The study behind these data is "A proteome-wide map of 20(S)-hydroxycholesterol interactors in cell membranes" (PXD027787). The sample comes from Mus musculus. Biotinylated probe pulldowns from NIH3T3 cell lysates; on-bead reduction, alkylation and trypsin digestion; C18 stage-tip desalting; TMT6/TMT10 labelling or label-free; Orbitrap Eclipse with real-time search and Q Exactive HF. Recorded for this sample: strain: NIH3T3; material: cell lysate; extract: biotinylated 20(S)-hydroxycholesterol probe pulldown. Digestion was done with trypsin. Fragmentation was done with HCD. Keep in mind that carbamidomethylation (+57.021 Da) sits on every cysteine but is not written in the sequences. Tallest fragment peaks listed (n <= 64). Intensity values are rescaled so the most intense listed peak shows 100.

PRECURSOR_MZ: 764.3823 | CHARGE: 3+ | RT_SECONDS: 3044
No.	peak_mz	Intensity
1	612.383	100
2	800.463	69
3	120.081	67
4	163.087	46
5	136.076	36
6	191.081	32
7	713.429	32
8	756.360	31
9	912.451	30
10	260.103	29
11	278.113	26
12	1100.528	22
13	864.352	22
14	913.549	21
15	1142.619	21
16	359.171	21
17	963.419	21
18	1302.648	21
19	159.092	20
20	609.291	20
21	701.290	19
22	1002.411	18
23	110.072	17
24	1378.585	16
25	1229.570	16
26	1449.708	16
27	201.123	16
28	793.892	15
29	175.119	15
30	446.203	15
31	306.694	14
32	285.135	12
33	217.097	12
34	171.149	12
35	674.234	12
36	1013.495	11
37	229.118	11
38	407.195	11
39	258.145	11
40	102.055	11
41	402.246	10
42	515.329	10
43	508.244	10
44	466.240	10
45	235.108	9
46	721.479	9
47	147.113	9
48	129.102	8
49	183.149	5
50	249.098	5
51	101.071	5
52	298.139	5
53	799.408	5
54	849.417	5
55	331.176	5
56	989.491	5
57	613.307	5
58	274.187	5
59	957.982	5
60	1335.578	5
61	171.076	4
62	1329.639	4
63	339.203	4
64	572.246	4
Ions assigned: 175.12: y1 | 274.19: y2 | 402.25: y3 | 515.33: y4 | 612.38: y5 | 306.69: y5 2+ | 713.43: y6 | 800.46: y7 | 913.55: y8 | 1142.62: y11 | 1302.65: y12 | 1449.71: y13 | 793.89: y14 2+ | 957.98: y17 2+ | 191.08: b1 | 278.11: b2 | 989.49: b8 | 1378.59: b12 | 260.10: b2-H2O | 359.17: b3-H2O | 446.20: b4-H2O | 163.09: a1 | 201.12: internal SL | 229.12: internal DL | 285.14: internal HF | 339.20: internal PIQ | 466.24: internal SLQH | 101.07: imm(Q) | 110.07: imm(H) | 120.08: imm(F)
Potential peptides:
  (+43.01)-FSVSLQHFCGGDLSTPIQVR, probable
Elemental formula: C100H155N29O31S
Share of listed intensity explained: 61%
Bond coverage: 15 of 19
Source protein: Copine-1 (Cpne1, Q8C166)
Species: Mus musculus